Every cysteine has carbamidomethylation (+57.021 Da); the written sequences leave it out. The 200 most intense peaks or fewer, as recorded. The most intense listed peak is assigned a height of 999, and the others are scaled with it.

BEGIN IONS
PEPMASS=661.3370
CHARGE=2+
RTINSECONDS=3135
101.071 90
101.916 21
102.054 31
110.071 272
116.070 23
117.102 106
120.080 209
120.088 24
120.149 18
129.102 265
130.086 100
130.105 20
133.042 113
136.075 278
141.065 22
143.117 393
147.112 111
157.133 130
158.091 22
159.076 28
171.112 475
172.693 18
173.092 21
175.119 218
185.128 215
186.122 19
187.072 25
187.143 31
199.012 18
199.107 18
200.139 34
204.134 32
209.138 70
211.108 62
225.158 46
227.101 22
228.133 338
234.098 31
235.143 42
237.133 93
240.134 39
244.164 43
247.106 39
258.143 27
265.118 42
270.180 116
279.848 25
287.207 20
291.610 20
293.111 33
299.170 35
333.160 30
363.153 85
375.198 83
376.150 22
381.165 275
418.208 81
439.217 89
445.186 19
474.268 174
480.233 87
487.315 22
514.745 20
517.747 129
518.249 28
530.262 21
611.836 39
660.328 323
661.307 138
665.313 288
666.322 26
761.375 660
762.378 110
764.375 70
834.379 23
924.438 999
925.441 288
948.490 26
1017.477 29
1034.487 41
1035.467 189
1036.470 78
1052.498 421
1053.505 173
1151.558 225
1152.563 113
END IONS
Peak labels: {"175.119": "y_1", "375.198": "y_3", "474.268": "y_4", "761.375": "y_7", "924.438": "y_8", "1052.498": "y_9", "1151.558": "y_10", "171.112": "b_2", "270.180": "b_3", "158.091": "y_1-NH3", "1034.487": "y_9-H2O", "1035.467": "y_9-NH3", "517.747": "y_9-H2O²⁺", "143.117": "a_2", "141.065": "int(TG-H2O)", "159.076": "int(TG)", "187.072": "int(GE)", "200.139": "int(VQ-CO)", "228.133": "int(VQ)", "247.106": "int(YT-H2O)", "265.118": "int(YT)", "101.071": "imm Q", "102.054": "imm E", "136.075": "imm Y", "518.249": "y_9-H2O²⁺+i", "762.378": "y_7+i", "925.441": "y_8+i", "1036.470": "y_9-NH3+i", "1053.505": "y_9+i", "1152.563": "y_10+i"}
Likeliest peptide: AVVQYTGEVAER
ID confidence: 90%
PTMs: none; Elemental formula: C57H92N16O20; Calculated monoisotopic mass: 1320.6674 Da; Protein: long-chain-fatty-acid--CoA ligase (MEDL_51885, A0A8S3UBC2); Protein positions: 456-467; Organism: Mytilus edulis; Neutral mass: 1320.659 Da

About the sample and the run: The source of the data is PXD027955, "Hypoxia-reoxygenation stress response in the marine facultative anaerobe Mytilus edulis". The sample was obtained from Mytilus edulis. Recorded for this sample: material: digestive gland mitochondria; extract: phosphoprotein enrichment; treatment: normoxic control. Enzyme: trypsin. Measurements were performed with Q Exactive as the instrument.